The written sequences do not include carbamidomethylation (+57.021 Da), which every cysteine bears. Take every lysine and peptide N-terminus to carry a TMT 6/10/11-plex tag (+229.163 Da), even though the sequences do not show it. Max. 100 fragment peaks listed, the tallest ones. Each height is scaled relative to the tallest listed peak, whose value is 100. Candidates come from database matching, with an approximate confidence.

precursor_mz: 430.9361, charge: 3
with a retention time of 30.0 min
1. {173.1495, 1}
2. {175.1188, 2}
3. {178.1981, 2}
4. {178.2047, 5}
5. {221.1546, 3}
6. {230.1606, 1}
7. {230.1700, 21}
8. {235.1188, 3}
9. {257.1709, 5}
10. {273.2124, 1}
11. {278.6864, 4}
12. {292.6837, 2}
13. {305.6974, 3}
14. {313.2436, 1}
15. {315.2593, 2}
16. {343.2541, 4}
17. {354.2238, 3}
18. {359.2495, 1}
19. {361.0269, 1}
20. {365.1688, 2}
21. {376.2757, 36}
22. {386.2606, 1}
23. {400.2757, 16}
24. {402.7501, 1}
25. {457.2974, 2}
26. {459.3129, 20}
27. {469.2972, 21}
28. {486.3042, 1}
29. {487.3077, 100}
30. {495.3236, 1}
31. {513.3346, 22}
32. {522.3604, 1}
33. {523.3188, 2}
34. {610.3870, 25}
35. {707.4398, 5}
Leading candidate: LGSPPPHK
How sure: confident
PTMs: only the fixed ones
Calculated monoisotopic mass: 1289.7862 Da
Explained intensity: 90%
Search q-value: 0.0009
Neutral mass: 1289.786 Da
Order not shown by the fragments: none
Labelled peaks: {"y1+": 376.2757, "y2+": 513.3346, "y2++": 257.1709, "y3+": 610.3870, "y3++": 305.6974, "y4+": 707.4398, "y4++": 354.2238, "y5++": 402.7501, "b1+": 343.2541, "b2+": 400.2757, "b3+": 487.3077, "y1-NH3+": 359.2495, "y2-H2O+": 495.3236, "b3-H2O+": 469.2972, "a1+": 315.2593, "a3+": 459.3129, "int PH": 235.1188, "whole tag": 230.1700}

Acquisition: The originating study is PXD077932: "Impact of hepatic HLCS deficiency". Taxon: Mus musculus. Protease for the digest: trypsin. The peptide ions were fragmented by HCD; the mass spectrometer was Orbitrap Fusion Lumos.